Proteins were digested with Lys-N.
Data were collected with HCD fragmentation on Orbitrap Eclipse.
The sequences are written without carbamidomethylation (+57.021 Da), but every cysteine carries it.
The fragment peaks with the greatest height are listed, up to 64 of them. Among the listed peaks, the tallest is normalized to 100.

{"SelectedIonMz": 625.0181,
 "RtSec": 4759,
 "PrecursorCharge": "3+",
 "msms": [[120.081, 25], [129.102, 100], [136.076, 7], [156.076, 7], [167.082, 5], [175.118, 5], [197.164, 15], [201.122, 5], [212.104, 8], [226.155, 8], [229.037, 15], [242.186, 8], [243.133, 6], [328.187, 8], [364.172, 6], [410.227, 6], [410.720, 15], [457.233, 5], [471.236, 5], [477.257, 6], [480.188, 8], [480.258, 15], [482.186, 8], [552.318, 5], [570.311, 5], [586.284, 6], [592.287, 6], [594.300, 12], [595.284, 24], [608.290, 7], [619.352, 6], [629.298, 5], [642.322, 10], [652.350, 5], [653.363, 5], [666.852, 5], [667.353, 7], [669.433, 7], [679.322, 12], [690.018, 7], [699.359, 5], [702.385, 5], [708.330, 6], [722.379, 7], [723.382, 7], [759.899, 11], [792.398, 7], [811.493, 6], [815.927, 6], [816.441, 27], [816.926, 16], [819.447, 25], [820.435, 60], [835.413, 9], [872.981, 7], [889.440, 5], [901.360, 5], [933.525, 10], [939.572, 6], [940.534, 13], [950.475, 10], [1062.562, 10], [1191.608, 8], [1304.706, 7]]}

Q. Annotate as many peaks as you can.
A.
820.435: y7
816.441: y14(2+)
595.284: y5
410.720: y7(2+)
480.258: y4
940.534: b8
759.899: y13(2+)
933.525: y8
1062.562: y9
328.187: int(LDV)
1191.608: y10
242.186: b2
723.382: y6
136.076: immonium Y
1304.706: y11
872.981: y15(2+)
811.493: b7
619.352: prec-NH3(3+)
702.385: y12(2+)
457.233: int(DVLE)
175.118: y1

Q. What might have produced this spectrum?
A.
- KILDVLEEIPKN[+0.9840]AAYR	99%